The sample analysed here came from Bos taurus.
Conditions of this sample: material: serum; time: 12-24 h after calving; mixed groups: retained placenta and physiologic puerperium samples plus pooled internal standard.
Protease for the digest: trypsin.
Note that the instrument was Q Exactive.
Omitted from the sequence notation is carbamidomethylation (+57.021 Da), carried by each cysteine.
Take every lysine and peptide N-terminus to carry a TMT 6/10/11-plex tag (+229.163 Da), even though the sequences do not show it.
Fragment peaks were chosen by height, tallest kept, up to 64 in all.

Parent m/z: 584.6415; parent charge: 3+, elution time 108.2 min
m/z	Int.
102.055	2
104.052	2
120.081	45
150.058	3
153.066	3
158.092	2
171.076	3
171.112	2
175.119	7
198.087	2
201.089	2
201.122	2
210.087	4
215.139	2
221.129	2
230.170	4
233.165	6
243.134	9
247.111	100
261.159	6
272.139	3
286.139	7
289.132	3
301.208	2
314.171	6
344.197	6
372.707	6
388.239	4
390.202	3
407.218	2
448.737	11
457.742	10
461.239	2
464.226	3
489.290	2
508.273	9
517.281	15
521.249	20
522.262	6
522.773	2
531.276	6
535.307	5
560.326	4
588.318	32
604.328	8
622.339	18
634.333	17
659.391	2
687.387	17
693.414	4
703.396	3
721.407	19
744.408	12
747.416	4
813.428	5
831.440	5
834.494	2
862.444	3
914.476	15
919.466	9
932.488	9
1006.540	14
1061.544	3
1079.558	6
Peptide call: GTEAVGSTFLEAIPM (99%)
PTMs: only the fixed ones; Chemical formula: C75[13C]4H127N16[15N]O25S; Monoisotopic mass: 1750.9014 Da; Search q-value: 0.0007; Protein match: Alpha-1-antiproteinase (SERPINA1, P34955); Taxon: Bos taurus; Observed mass: 1750.903 Da
Annotation: imm(E) 102.055; imm(M) 104.052; imm(F) 120.081; y1 150.058; int AV 171.112; int EA 201.089; int LE-CO 215.139; cleaved tag 230.170; int FL-CO 233.165; int LE 243.134; y2 247.111; int FL 261.159; int LEA 314.171; b2 388.239; int FLE 390.202; int FLEA 461.239; a3 489.290; b3 517.281; a4 560.326; b4 588.318; a5 659.391; b5 687.387; b6 744.408; b7-H2O 813.428; b7 831.440; b8-H2O 914.476; b8 932.488; b9-H2O 1061.544; b9 1079.558